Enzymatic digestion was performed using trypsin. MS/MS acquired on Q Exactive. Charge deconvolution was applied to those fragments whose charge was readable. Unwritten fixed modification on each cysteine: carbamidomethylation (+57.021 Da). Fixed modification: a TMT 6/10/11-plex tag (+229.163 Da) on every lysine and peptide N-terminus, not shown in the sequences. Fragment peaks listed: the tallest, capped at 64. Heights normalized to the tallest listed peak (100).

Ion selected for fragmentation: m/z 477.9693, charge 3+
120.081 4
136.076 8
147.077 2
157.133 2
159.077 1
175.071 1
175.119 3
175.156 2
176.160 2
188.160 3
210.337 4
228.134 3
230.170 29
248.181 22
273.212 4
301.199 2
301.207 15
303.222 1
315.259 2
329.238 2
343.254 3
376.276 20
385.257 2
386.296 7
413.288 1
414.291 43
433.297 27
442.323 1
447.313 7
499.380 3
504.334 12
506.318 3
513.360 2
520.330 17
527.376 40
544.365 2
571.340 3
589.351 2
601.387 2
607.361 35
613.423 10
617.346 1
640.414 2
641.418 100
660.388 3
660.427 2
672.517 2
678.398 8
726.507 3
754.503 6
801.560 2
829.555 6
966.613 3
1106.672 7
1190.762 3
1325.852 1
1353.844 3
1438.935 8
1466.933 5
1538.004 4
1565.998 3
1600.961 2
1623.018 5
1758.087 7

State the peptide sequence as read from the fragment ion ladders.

The precursor, m/z 477.9693 with charge state 3+, has neutral mass 1430.886 Da.

y series, C-terminal end first, starting from the mass of water plus a proton (19.018):
y1 376.276: +357.258 = K(+229.16)
y2 433.297: +57.021 = G
y3 520.330: +87.033 = S
y4 607.361: +87.031 = S
y5 678.398: +71.037 = A
What is left from the last y ion to MH+: 753.50 = residues left unassigned

b series, read from the N-terminus, beginning at a proton (1.007):
b1 301.207: +300.200 = A with the terminal +229.16
b2 414.291: +113.084 = L/I
b3 527.376: +113.085 = L/I
b4 641.418: +114.042 = N
b5 754.503: +113.085 = L/I

Answer: the peptide is ALLNIASSGK, with calculated mass 1430.886 Da. These steps cannot tell L from I.

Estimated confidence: near certain
Peak identities: 147.08 is int(SS-CO) | 159.08 is int(AS) | 175.07 is int(SS) | 228.13 is int(LN) | 230.17 is tag ion | 273.21 is a1 | 301.21 is b1 | 376.28 is y1 | 386.30 is a2 | 414.29 is b2 | 433.30 is y2 | 499.38 is a3 | 520.33 is y3 | 527.38 is b3 | 589.35 is y4-H2O | 607.36 is y4 | 613.42 is a4 | 641.42 is b4 | 660.39 is y5-H2O | 678.40 is y5 | 726.51 is a5 | 754.50 is b5